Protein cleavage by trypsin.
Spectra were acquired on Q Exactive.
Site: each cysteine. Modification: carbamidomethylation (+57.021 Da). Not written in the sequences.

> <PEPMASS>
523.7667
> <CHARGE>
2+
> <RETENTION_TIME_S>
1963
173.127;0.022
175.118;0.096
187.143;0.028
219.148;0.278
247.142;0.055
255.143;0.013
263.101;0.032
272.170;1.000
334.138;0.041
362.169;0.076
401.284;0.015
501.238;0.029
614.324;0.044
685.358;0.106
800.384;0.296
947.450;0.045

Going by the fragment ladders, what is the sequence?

Precursor m/z = 523.7667, charge = 2+, neutral mass = 1045.519 Da.

y ions, from the C-terminus, starting at water plus a proton (19.018):
y1 175.118: +156.100 = R
y2 272.170: +97.052 = P
y4 501.238: +229.068 = a gap (could be D + N, in either order)
y5 614.324: +113.086 = L/I
y6 685.358: +71.034 = A
y7 800.384: +115.026 = D
y8 947.450: +147.066 = F
Last y ion to whole peptide (MH+): 99.08 = V

b-ion series, N-terminus onward, starting at 1.007 (a proton):
b2 247.142: +246.135 = a gap (could be F + V, in either order)
b3 362.169: +115.027 = D

Combined: VFDAL<gap 229.068>PR. These steps give only the mass of each gap. Mass does not tell L from I, so L stands for either.

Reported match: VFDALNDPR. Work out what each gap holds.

The gap of 229.068 is ND, calculated 229.070.
The peptide's calculated mass is 1045.519 Da.

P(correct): 99%
Assigned peaks:
ion	m/z
y1+	175.118
y2+	272.170
y4+	501.238
y5+	614.324
y6+	685.358
y7+	800.384
y8+	947.450
b2+	247.142
b3+	362.169
y2-NH3+	255.143
a2+	219.148
internal-FD	263.101
internal-FDA	334.138